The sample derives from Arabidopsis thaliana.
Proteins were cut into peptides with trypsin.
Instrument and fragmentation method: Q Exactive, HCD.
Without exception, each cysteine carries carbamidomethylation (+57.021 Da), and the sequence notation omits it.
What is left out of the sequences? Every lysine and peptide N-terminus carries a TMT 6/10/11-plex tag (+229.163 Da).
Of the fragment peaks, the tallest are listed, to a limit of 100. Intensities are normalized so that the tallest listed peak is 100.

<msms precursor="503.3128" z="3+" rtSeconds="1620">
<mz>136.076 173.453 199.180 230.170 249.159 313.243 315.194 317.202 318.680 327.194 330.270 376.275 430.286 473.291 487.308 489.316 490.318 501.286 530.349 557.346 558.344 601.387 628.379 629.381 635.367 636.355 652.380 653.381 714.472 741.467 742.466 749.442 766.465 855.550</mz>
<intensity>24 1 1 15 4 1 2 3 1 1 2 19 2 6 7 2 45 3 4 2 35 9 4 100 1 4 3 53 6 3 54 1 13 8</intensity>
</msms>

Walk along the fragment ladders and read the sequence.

At charge 3+, a precursor m/z of 503.3128 gives a neutral mass of 1506.917 Da.

Beginning at water plus a proton (19.018), read the y ions from the C-terminus:
y1 376.275: +357.257 = K(+229.16)
y2 490.318: +114.043 = N
y3 653.381: +163.063 = Y
y4 766.465: +113.084 = L/I
From the final y ion to the full peptide (MH+): 741.46 = unidentified residues

Series: b; read from: N-terminus; start: a proton (1.007):
b1 317.202: +316.195 = S with the terminal +229.16
b2 430.286: +113.084 = L/I
b3 487.308: +57.022 = G
b4 558.344: +71.036 = A
b5 629.381: +71.037 = A
b6 742.466: +113.085 = L/I
b7 855.550: +113.084 = L/I
From the last b ion to the whole peptide (MH+, less water): 634.36 = unidentified residues

Matched peptide: SLGAAIIYNK. Calculated mass: 1506.918 Da. Telling L from I takes more than these masses.

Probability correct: 99%
What each peak is:
- y1, 376.275
- y2, 490.318
- y3, 653.381
- y3^2, 327.194
- y4, 766.465
- b1, 317.202
- b2, 430.286
- b3, 487.308
- b4, 558.344
- b5, 629.381
- b6, 742.466
- b7, 855.550
- y2-NH3, 473.291
- y3-H2O, 635.367
- y3-NH3, 636.355
- y3-NH3^2, 318.680
- y4-NH3, 749.442
- a4, 530.349
- a5, 601.387
- a6, 714.472
- Imm-Y, 136.076
- cleaved tag, 230.170